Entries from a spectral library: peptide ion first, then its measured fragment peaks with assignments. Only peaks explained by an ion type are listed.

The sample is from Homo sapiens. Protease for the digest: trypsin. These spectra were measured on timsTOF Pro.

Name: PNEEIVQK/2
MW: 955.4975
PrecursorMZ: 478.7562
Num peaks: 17
257.162 33 y2-H2O
258.149 26 y2-NH3
341.145 37 b3
373.138 51 int NEE
374.240 54 y3
452.183 24 b4-H2O
453.165 47 b4-NH3
470.189 57 b4
486.221 33 int NEEI
487.326 38 y4
566.250 41 b5-NH3
583.276 44 b5
616.375 62 y5
682.340 22 b6
727.395 27 y6-H2O
745.413 65 y6
859.450 100 y7
Chance of being right: 99%

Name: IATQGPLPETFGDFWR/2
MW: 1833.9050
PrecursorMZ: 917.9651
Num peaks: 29
286.178 10 b3
396.227 32 b4-H2O
414.238 18 b4
453.249 24 b5-H2O
454.234 18 b5-NH3
471.257 34 b5
577.774 25 y9++
653.401 32 a7
663.384 19 b7-H2O
664.374 14 b7-NH3
680.319 36 y5
681.393 60 b7
711.353 10 y12++
766.869 12 y13-NH3++
775.376 18 y13++
775.876 21 y13++ M+1
776.382 28 y13++ M+2
817.390 11 y14-NH3++
825.902 34 y14++
826.400 38 y14++ M+1
827.388 37 y6
908.959 30 prec-H2O++
928.433 24 y7
1154.522 100 y9
1267.605 12 y10
1364.655 25 y11
1365.660 37 y11 M+1
1421.686 26 y12
1422.689 31 y12 M+1
Chance of being right: 99%

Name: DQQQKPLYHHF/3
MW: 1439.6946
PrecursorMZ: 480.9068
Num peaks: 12
244.096 10 b2
303.148 39 y2
407.203 12 y6++
440.203 12 y3
511.267 12 int PLYH
526.765 12 y8-NH3++
590.804 30 y9-NH3++
603.266 38 y4
648.324 18 int PLYHH
716.357 18 y5
725.365 13 b6
813.403 100 y6
Chance of being right: 99%